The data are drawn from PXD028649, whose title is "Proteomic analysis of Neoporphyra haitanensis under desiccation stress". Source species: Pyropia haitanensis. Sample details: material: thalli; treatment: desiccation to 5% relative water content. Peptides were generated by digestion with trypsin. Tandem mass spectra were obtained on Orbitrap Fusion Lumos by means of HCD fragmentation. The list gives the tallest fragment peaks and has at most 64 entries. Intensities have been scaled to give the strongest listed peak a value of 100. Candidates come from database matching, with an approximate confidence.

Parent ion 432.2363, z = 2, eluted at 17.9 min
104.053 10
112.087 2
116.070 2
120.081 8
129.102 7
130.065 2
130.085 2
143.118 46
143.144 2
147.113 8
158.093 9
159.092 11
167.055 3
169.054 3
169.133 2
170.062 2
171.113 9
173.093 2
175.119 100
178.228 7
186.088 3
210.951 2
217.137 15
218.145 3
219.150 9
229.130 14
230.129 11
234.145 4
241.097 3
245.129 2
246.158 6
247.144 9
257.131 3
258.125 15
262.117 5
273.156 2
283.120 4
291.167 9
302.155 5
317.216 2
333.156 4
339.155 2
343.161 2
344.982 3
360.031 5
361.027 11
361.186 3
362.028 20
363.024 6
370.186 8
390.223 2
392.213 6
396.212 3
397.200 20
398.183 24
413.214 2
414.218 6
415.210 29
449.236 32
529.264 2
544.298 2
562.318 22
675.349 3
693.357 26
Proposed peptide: GIMIGTGSK
Certainty: secure, 99%
Calculated mass: 862.4582 Da
Error: -0.2 ppm
Matched intensity: 32%
Cleavages seen: 7 of 8
From protein: Uncharacterized protein (I4F81_008167, A0ACC3C7A1)
Location: 40-48
Observed mass: 862.458 Da
Fragment matches: 147.113 (y1 +K), 234.145 (y2 +S), 291.167 (y3 +G), 392.213 (y4 +T), 449.236 (y5 +G), 562.318 (y6 +I), 693.357 (y7 +M), 171.113 (b2 +GI), 302.155 (b3 +M), 129.102 (y1-18), 130.085 (y1-17), 273.156 (y3-18), 675.349 (y7-18), 143.118 (a2), 104.053 (immonium M)